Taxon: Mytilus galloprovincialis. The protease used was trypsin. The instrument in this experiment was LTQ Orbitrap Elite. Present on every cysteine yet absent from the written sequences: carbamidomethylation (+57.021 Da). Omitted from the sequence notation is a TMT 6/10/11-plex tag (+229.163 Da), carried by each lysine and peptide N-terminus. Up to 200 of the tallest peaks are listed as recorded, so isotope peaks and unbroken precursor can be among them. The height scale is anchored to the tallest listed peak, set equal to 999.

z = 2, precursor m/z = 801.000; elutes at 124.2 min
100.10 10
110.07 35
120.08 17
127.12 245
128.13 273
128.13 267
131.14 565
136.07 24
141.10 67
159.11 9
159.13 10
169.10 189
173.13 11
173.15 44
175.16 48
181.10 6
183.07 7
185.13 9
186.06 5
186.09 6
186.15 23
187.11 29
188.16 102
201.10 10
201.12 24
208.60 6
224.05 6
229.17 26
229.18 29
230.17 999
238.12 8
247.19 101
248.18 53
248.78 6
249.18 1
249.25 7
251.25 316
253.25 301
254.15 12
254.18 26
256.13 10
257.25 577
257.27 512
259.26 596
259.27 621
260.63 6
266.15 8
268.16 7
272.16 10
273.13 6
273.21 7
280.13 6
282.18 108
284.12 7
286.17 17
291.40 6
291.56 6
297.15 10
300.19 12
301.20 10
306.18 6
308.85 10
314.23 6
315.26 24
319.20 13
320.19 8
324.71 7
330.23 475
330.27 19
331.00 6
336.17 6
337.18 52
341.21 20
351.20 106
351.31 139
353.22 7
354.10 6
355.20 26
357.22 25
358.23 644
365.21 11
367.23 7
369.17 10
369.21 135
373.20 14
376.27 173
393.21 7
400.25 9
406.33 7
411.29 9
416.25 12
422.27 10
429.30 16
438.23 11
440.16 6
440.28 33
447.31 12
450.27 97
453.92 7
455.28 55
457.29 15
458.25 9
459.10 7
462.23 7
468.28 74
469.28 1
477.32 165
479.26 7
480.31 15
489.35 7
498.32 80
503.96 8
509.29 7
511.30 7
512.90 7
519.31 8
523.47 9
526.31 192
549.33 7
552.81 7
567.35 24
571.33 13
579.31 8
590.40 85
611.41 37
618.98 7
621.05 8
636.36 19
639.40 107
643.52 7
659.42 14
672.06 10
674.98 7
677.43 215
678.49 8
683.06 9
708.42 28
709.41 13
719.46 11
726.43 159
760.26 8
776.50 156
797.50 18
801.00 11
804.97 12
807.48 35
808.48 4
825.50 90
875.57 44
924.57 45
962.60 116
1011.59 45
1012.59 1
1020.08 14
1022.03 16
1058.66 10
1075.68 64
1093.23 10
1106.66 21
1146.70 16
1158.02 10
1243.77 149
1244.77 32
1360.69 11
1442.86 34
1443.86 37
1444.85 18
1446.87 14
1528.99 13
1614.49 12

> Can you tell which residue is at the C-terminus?
Residue: lysine (K).

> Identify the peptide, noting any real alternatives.
- QPAISVVSLTK | firm, 99%

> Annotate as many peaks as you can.
reporter 127.12, reporter 128.13, reporter 128.13, reporter 131.14, intact tag 230.17, internal-AIS-H2O 254.15, internal-SVV-H2O 268.16, internal-AIS 272.16, internal-PAI 282.18, internal-SVV 286.17, internal-ISV 300.19, a1 330.23, b1 358.23, internal-PAIS 369.21, internal-SVVS 373.20, y1 376.27, b2 455.28, internal-PAISV 468.28, internal-PAISV 13C 469.28, y2 477.32, a3 498.32, b3-NH3 509.29, b3 526.31, internal-PAISVV 567.35, y3 590.40, a4 611.41, b4 639.40, y4-H2O 659.42, y4 677.43, b5-H2O 708.42, b5 726.43, y5 776.50, a6 797.50, parent 2+ 801.00, b6-H2O 807.48, b6-H2O 13C 808.48, b6 825.50, y6 875.57, b7 924.57, y7 962.60, b8 1011.59, b8 13C 1012.59, y8-NH3 1058.66, y8 1075.68, b9-H2O 1106.66, y10 1243.77, y10 13C 1244.77

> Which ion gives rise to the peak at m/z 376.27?
The ion observed at m/z 376.27 is y1. It represents the last residue (K), charge 1+.